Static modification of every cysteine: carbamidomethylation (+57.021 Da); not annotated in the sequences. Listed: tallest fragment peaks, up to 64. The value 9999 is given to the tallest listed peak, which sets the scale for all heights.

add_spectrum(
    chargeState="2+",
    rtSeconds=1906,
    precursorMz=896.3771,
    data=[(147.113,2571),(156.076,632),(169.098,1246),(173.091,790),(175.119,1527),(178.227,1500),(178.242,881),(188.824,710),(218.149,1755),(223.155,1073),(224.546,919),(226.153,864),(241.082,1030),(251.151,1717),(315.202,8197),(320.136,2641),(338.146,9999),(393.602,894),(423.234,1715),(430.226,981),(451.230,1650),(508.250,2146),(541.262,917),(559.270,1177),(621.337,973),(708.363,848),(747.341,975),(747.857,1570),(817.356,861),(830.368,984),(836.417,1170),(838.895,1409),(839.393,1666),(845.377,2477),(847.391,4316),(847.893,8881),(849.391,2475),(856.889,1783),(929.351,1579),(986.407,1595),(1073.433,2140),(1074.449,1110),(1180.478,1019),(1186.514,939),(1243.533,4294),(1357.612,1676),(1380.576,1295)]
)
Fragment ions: {"147.113": "y1", "169.098": "internal PA", "173.091": "a2", "218.149": "y2", "223.155": "internal HL-CO", "251.151": "internal HL", "315.202": "y3", "320.136": "b3-H2O", "338.146": "b3", "423.234": "a4", "430.226": "y4", "451.230": "b4", "508.250": "b5", "541.262": "y5-H2O", "559.270": "y5", "621.337": "b6", "708.363": "b7", "747.341": "y15-H3PO4++", "836.417": "b9", "847.391": "precursor-H3PO4++", "986.407": "y10-H3PO4", "1073.433": "y11-H3PO4", "1186.514": "y12-H3PO4", "1243.533": "y13-H3PO4"}
Proposed sequence: AEHLGLSGADS(+79.97)DEDPAK, probability 0.99
PTMs: phosphorylation on S11 | Elemental formula: C70H111N20O33P | Monoisotopic mass: 1790.7360 Da | Cleavages seen: 11 of 16 | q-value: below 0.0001 | Source protein: Protein cordon-bleu (Cobl, Q5NBX1) | Location: 262-278 | Residues the ladder does not order: A1-H3, G8-A9, D10-D12

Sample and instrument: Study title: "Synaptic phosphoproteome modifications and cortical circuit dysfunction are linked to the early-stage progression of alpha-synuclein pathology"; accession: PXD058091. The analysed material came from Mus musculus. The sample: strain: C57; material: sensorimotor cortex homogenate; treatment: alpha-synuclein preformed fibrils; time: 3 months post-injection; extract: phosphopeptide enrichment (PolyMAC). Proteolysis: trypsin. Instrument = Orbitrap Fusion Lumos; fragmentation = HCD.